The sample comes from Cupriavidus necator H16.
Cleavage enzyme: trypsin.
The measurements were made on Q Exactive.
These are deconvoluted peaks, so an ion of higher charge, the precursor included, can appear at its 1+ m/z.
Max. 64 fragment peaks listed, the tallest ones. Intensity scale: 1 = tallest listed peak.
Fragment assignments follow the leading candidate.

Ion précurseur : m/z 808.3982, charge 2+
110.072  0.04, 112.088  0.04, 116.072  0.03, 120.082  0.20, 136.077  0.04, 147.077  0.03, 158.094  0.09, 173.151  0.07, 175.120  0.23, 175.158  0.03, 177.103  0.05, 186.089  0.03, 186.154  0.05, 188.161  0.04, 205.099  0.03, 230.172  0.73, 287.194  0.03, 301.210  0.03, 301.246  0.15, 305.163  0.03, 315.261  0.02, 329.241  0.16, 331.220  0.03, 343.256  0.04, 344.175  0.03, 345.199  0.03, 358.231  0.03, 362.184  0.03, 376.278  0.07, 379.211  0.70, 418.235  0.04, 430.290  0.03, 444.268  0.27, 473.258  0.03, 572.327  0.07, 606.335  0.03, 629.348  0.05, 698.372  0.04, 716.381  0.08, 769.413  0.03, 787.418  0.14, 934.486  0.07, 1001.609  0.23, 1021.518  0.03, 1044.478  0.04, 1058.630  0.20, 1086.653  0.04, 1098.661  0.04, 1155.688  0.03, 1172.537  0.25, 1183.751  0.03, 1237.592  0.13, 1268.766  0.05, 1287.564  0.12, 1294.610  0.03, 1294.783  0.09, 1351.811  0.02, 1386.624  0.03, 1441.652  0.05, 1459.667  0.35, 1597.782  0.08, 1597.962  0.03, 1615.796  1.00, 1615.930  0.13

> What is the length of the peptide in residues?
14 amino acid residues.

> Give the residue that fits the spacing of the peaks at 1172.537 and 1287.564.
The spacing of 115.027 matches aspartate (D), whose residue mass is 115.027.

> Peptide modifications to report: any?
Yes. Reportable: a TMT 6/10/11-plex tag on the N-terminus.

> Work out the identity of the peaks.
| m/z | ion |
|---|---|
| 175.120 | y1 +R |
| 379.211 | y3 +GF |
| 1044.478 | y10 |
| 1172.537 | y12 +GA |
| 1287.564 | y13 +D |
| 329.241 | b1 +[TMT6plex]-V |
| 444.268 | b2 +D |
| 572.327 | b4 +GA |
| 629.348 | b5 +G |
| 716.381 | b6 +S |
| 787.418 | b7 +A |
| 934.486 | b8 +F |
| 1021.518 | b9 +S |
| 1237.592 | b11 +TD |
| 1294.610 | b12 +G |
| 158.094 | y1-NH3 |
| 305.163 | y2-NH3 |
| 362.184 | y3-NH3 |
| 698.372 | b6-H2O |
| 769.413 | b7-H2O |
| 301.246 | a1 |
| 1615.796 | prec |
| 177.103 | int GF-CO |
| 186.089 | int GAG |
| 205.099 | int GF |
| 112.088 | immonium R-NH3 |
| 120.082 | immonium F |
| 230.172 | cleaved tag |

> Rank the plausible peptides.
[TMT6plex]-VDGAGSAFSTDGFR
Assignment confidence: very strong
Runners-up: none